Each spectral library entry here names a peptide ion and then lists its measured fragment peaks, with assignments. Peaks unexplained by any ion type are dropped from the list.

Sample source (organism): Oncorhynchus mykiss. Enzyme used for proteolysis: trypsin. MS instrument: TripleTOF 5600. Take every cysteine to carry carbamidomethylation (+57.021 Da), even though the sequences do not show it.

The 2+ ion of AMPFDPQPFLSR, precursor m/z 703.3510
> 602.314/180 [y_10++]
> 619.354/309 [y_5]
> 747.429/101 [y_6]
> 844.464/1000 [y_7]
> 959.501/356 [y_8]
> 1106.567/101 [y_9]
> 1203.594/178 [y_10]
Certainty: 0.99